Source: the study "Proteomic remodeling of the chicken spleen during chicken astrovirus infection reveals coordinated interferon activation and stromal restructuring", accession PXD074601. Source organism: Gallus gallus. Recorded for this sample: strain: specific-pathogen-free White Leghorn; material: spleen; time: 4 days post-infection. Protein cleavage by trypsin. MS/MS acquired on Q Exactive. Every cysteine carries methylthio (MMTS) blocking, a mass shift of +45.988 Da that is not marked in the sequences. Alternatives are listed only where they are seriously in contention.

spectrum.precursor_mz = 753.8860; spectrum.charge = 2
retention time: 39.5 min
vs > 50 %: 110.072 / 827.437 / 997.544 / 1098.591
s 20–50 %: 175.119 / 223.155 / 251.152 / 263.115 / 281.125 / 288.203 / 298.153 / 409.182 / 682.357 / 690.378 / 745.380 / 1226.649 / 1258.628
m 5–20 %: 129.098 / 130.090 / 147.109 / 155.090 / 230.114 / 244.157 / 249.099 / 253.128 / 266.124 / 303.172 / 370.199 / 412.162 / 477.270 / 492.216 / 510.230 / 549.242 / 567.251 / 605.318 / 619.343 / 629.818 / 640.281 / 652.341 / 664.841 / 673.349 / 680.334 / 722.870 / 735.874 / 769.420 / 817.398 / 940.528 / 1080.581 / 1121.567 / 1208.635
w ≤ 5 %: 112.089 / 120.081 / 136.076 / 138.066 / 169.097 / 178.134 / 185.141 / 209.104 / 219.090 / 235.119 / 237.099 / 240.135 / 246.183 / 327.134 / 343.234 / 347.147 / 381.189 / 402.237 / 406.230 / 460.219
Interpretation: [+42.0106]-THQTGIHATTELR (confidence 0.99)
Mods: acetylation on the N-terminus
Elemental formula: C63H103N21O22
Theoretical neutral mass: 1505.7587 Da
Error: -0.8 ppm
Backbone bonds with an ion: 10 of 12
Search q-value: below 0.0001
Protein: Twinfilin-2 (TWF2, Q5ZM35)
Location: 2-14
Species: Gallus gallus
Neutral mass: 1505.757 Da
Peak labels: 110.072 (imm. H), 175.119 (y1), 209.104 (internal-HA), 223.155 (internal-IH-CO), 230.114 (internal-QT), 251.152 (internal-IH), 253.128 (a2), 263.115 (b2-H2O), 266.124 (internal-HQ), 281.125 (b2), 288.203 (y2), 381.189 (a3), 409.182 (b3), 492.216 (b4-H2O), 510.230 (b4), 549.242 (b5-H2O), 567.251 (b5), 605.318 (y11-NH3++), 619.343 (y5), 652.341 (a6), 673.349 (y6-NH3), 680.334 (b6), 682.357 (y12++), 690.378 (y6), 745.380 (precursor-NH3++), 817.398 (b7), 827.437 (y7), 940.528 (y8), 997.544 (y9), 1080.581 (y10-H2O), 1098.591 (y10), 1208.635 (y11-H2O), 1226.649 (y11)